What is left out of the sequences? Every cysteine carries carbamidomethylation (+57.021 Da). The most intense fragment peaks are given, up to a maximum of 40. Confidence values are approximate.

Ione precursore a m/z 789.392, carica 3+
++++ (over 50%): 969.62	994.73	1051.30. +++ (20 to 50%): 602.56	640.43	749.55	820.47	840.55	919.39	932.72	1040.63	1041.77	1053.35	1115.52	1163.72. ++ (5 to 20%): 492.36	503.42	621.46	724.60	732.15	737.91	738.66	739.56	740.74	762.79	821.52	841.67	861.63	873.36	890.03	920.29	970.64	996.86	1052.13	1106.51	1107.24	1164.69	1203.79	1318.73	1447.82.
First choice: HQILEQAVEDYAETVHQLS[Formyl]K
Match probability: 90%
PTMs: formylation on S19
Monoisotopic mass: 2365.1550 Da
Measured neutral mass: 2365.154 Da
Order not fixed by the main ion series: S19-K20
Interpreted peaks: 492.36: b4, 503.42: y4, 602.56: y10^2, 621.46: b5, 640.43: y5, 724.60: y12^2, 739.56: y6, 749.55: b6, 820.47: b7, 821.52: b7 iso1, 840.55: y7, 841.67: y7 iso1, 873.36: y15^2, 932.72: b16^2, 969.62: y8, 970.64: y8 iso1, 994.73: y17^2, 996.86: b17^2, 1040.63: y9, 1041.77: y9 iso1, 1051.30: y18^2, 1053.35: b18^2, 1115.52: y19^2, 1163.72: b10, 1164.69: b10 iso1, 1203.79: y10, 1318.73: y11, 1447.82: y12

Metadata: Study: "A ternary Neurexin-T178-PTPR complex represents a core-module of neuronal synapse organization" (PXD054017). The study's record names Mus musculus and Rattus norvegicus. Conditions of this sample: material: brain membrane fraction; treatment: control IgG affinity purification; method: Orbitrap Elite, CID top10. The enzyme used for digestion was trypsin. MS/MS fragmentation: CID. MS2 resolution: low (0.5 m/z tolerance).